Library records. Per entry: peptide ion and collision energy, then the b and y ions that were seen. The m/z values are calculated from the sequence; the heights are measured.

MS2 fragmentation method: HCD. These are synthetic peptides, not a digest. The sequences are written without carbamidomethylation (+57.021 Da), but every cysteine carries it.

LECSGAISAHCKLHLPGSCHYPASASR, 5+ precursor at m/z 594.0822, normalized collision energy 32
175.12	65 y1
243.13	257 b2
262.15	12 y2
294.66	206 y6^2
333.19	15 y3
376.19	38 y7^2
403.16	30 b3
420.22	69 y4
430.53	32 y12^3
444.72	25 y8^2
491.26	91 y5
522.25	8 b14^3
524.74	12 y9^2
568.25	15 y10^2
588.31	999 y6
594.30	542 y16^3
596.76	25 y11^2
618.26	17 b6
645.29	388 y12^2
647.65	13 y17^3
693.33	45 y18^3
693.66	43 b19^3
701.83	53 y13^2
714.34	21 b13^2
717.01	19 y19^3
731.34	22 b7
746.02	65 y20^3
751.37	110 y7
770.36	31 y14^2
782.87	24 b14^2
783.72	29 y21^3
807.40	23 y22^3
826.40	66 y23^3
826.90	12 y15^2
839.41	26 b15^2
855.41	39 y24^3
888.43	27 y8
1289.57	38 y12

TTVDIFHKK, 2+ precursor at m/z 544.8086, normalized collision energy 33
147.11	196 y1
203.10	546 b2
275.21	207 y2
336.71	43 y5^2
394.23	24 y6^2
412.27	331 y3
417.20	154 b4
443.76	302 y7^2
494.28	176 y8^2
530.28	49 b5
559.34	289 y4
672.42	361 y5
677.35	17 b6
787.45	999 y6
886.51	928 y7
942.50	71 b8
987.56	104 y8

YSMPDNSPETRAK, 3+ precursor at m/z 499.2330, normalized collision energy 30
147.11	20 y1
218.15	5 y2
238.15	4 y4^2
251.10	152 b2
351.20	95 y6^2
374.25	14 y3
382.14	3 b3
394.72	15 y7^2
451.74	60 y8^2
475.30	90 y4
509.25	53 y9^2
557.78	999 y10^2
594.22	6 b5
604.34	52 y5
623.30	250 y11^2
666.81	130 y12^2
701.39	349 y6
708.27	5 b6
788.43	81 y7
902.47	81 y8
1017.50	67 y9
1114.55	68 y10

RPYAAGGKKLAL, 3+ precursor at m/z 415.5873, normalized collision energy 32
132.10	330 y1
203.14	121 y2
209.12	3 b3^2
244.63	25 b4^2
254.16	183 b2
280.15	39 b5^2
286.71	10 y5^2
308.66	21 b6^2
315.22	66 y6^2
316.22	8 y3
337.17	3 b7^2
343.73	185 y7^2
379.25	112 y8^2
401.22	21 b8^2
414.77	23 y9^2
417.22	605 b3
444.32	108 y4
465.27	189 b9^2
488.26	999 b4
496.30	12 y10^2
521.81	241 b10^2
544.83	22 y11^2
557.33	266 b11^2
559.30	154 b5
572.41	37 y5
616.32	65 b6
629.43	54 y6
673.34	71 b7
686.46	168 y7
757.49	60 y8
801.44	102 b8
828.53	15 y9
929.53	12 b9

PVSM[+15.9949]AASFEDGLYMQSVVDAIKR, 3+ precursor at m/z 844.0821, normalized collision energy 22
175.12	236 y1
197.13	796 b2
284.16	224 b3
303.21	123 y2
416.30	105 y3
431.20	207 b4
444.27	82 y8^2
487.34	259 y4
502.23	292 b5
508.30	140 y9^2
573.27	363 b6
573.82	317 y10^2
602.36	214 y5
655.35	452 y11^2
660.30	104 b7
701.43	422 y6
740.40	343 y13^2
797.92	181 y14^2
800.50	310 y7
862.44	174 y15^2
887.53	473 y8
935.97	234 y16^2
979.49	490 y17^2
1015.01	446 y18^2
1050.53	383 y19^2
1108.46	276 b11
1124.04	121 y20^2
1146.63	310 y10
1167.56	999 y21^2
1221.55	321 b12
1309.69	146 y11
1384.61	130 b13

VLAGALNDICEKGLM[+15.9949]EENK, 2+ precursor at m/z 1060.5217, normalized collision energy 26
147.11	33 y1
213.16	159 b2
261.16	256 y2
341.22	47 b4
390.20	130 y3
412.26	298 b5
519.24	152 y4
525.34	245 b6
639.38	107 b7
666.28	61 y5
754.41	290 b8
798.36	55 y13^2
836.38	379 y7
854.90	264 y14^2
867.49	167 b9
890.42	55 y15^2
918.93	473 y16^2
930.45	57 b17^2
954.45	999 y17^2
964.48	257 y8
987.47	159 b18^2
1010.99	221 y18^2
1027.52	91 b10
1093.52	36 y9
1156.57	59 b11
1253.55	293 y10
1284.66	116 b12
1366.63	187 y11
1454.77	54 b14
1481.66	154 y12
1595.70	176 y13
1859.89	38 b17

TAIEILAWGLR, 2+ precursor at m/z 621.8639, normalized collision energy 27
173.09	498 b2
175.12	70 y1
286.18	282 b3
288.20	56 y2
345.22	303 y3
358.22	6 y6^2
414.76	24 y7^2
415.22	486 b4
479.28	10 y8^2
528.30	251 b5
531.30	479 y4
535.82	101 y9^2
571.34	12 y10^2
602.34	810 y5
641.39	77 b6
712.42	52 b7
715.42	999 y6
828.51	745 y7
898.50	19 b8
955.52	10 b9
957.55	943 y8
1070.64	333 y9
1141.67	11 y10